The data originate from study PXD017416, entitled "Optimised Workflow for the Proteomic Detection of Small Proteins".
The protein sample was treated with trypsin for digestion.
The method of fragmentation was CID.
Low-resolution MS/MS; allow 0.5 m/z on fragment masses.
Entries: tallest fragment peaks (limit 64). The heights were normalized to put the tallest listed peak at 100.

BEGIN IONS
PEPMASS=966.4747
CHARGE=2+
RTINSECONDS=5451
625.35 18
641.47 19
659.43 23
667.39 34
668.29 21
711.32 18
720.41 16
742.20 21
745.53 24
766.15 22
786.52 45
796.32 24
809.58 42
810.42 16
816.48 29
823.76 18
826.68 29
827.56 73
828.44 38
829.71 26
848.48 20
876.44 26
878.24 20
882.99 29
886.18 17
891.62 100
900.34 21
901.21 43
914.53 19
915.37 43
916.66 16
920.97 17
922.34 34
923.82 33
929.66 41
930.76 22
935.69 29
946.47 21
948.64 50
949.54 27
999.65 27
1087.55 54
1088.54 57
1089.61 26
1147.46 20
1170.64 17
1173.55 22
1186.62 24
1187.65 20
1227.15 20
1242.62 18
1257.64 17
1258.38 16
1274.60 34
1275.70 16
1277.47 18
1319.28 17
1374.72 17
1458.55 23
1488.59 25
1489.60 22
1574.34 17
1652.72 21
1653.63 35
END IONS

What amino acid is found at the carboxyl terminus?
Asparagine, i.e. N.

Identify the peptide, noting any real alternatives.
AASLTNTSVTAEKSQYFN, probability 0.99

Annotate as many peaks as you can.
786.52  y6
915.37  y7
1087.55  y9
1186.62  y10
1374.72  y12
1488.59  y13
659.43  b7
946.47  b10
1274.60  b13
1652.72  b16
641.47  b7-H2O
999.65  b11-H2O
1257.64  b13-NH3
1187.65  y10 M+1
1275.70  b13 M+1

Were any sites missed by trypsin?
The missed-cleavage count is 1, with no cut after K13.

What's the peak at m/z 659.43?
The ion at m/z 659.43 is b7, corresponding to the first 7 residues (AASLTNT), charge 1+.

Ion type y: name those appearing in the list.
y6, y7, y9, y10, y12 and y13.